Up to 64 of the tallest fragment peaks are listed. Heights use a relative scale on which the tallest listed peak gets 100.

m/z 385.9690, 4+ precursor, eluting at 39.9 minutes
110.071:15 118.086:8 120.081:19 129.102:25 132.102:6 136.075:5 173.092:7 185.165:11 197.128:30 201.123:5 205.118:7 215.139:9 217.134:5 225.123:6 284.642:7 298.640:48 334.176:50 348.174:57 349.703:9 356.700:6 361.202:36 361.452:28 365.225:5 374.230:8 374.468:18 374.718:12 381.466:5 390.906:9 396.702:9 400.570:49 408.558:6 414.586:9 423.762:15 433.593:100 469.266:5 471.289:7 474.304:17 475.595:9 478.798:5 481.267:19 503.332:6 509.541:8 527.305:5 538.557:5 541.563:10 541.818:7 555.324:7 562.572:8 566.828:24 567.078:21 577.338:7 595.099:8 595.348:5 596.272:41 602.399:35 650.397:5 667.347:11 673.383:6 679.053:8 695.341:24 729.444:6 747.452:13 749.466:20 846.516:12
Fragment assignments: imm(H) at 110.071 | y(1) at 118.086 | imm(F) at 120.081 | y(2) at 205.118 | b(5)++ at 298.640 | b(6)++ at 348.174 | prec-H2O++++ at 381.466 | b(7)++ at 396.702 | b(10)+++ at 408.558 | y(7)++ at 423.762 | y(4) at 474.304 | b(5) at 596.272 | y(5) at 602.399 | a(6) at 667.347 | b(6) at 695.341 | int PFKRLS at 729.444 | y(6) at 749.466 | y(7) at 846.516
Best match: HRGMNVPFKRLSV
Chance of being right: 0.99
Molecular formula: C68H113N23O16S
Calculated mass: 1539.8456 Da
Precursor error: +0.8 ppm
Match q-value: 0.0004
Species: Homo sapiens
Observed mass: 1539.847 Da

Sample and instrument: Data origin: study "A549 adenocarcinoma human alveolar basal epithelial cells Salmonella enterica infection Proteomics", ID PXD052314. Species in the dataset: Escherichia coli and Homo sapiens. Sample conditions: strain: A549; material: cells. The peptides under study were measured in the absence of a protease digestion step. The spectra come from Orbitrap Exploris 480, and fragmentation was by HCD.